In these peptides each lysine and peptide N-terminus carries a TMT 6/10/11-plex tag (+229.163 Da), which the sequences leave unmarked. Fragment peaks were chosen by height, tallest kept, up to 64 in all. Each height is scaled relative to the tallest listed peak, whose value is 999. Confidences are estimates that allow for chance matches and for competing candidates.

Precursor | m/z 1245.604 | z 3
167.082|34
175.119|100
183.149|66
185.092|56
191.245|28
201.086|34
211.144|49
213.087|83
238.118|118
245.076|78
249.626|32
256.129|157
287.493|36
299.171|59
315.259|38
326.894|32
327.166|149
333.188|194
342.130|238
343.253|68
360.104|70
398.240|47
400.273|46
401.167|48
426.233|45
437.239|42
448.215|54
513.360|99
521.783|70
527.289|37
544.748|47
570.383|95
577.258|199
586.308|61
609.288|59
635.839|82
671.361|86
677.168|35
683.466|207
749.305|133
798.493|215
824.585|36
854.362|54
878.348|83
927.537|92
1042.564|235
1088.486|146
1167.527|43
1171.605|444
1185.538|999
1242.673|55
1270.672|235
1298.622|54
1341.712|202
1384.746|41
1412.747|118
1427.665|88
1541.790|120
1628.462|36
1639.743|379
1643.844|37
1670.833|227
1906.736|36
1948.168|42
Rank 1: LGLGIDEDEVAAEEPSAAVPDEIPPLEGDEDASR - confident, 99%
Mods: only the fixed ones
Intensity explained: 88%
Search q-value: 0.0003
Source protein: Heat shock protein 90 alpha family class B member 1 (HSP90AB1, A0A8C0MWR4)
Residues: 686-719
Neutral mass: 3733.790 Da
Residues the ladder does not order: P15-V19, P20-D21, P25-L26, G28-D29, A32-S33
Fragment matches:
1185.538	y11
1171.605	b9
1639.743	y15
342.130	internal PDE
1042.564	b8
1270.672	b10
1670.833	b14
798.493	b6
683.466	b5
1341.712	b11
577.258	y5
333.188	y3
256.129	internal PSA
327.166	internal PSAA
1088.486	y10
749.305	y7
1541.790	b13
238.118	internal PSA-H2O
1412.747	b12
175.119	y1
513.360	b3
570.383	b4
927.537	b7
1427.665	y13
213.087	internal PD
878.348	y8
245.076	internal DE
360.104	internal DED
343.253	b1
183.149	internal IP-CO
609.288	internal PPLEGD
185.092	internal PS
1242.673	a10
1298.622	y12
448.215	y4
211.144	internal IP
401.167	internal AAEE
544.748	y10++
400.273	b2
426.233	internal PSAAV
1167.527	y11-H2O
437.239	internal EIPP
1384.746	a12
315.259	a1
201.086	internal AE
167.082	internal PS-H2O

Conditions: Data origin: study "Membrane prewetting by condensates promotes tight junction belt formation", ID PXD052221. The material is from Canis lupus familiaris. Experimental condition: strain: MDCK-II. The proteins had been digested by trypsin. The peptides were measured on Orbitrap Fusion Lumos.